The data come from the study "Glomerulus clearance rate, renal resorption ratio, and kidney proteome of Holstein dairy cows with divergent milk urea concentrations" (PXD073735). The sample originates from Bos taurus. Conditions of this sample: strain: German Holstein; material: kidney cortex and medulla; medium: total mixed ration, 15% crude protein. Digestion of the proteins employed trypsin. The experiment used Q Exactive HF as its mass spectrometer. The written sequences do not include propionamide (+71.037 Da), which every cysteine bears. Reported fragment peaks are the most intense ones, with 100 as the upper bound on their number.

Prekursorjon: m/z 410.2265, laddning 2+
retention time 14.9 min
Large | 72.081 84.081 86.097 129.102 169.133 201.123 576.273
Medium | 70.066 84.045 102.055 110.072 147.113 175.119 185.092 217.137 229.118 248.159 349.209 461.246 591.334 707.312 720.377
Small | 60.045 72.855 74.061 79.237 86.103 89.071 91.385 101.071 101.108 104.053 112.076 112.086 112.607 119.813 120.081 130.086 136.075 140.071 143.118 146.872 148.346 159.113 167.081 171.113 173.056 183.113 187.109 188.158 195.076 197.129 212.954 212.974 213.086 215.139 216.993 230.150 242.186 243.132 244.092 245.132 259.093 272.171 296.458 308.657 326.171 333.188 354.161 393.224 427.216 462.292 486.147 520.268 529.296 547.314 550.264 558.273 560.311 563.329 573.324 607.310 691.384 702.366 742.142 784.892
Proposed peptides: {"VEEITTK": 0.99}
PTMs: none; Chemical formula: C35H62N8O14; Monoisotopic mass: 818.4385 Da; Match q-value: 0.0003; Source protein: Probable tRNA(His) guanylyltransferase (THG1L, Q05B50)
Ion assignments:
72.08 immonium V
86.10 immonium L/I
201.12 a2
84.08 immonium K-NH3
129.10 y1-H2O
591.33 y5
349.21 y3
229.12 b2
720.38 y6
147.11 y1
102.06 immonium E
248.16 y2
84.05 immonium E-H2O
462.29 y4
130.09 y1-NH3
702.37 y6-H2O
74.06 immonium T
230.15 y2-H2O
573.32 y5-H2O
259.09 internal-EE
243.13 internal-EI
215.14 internal-IT
101.11 immonium K
197.13 internal-IT-H2O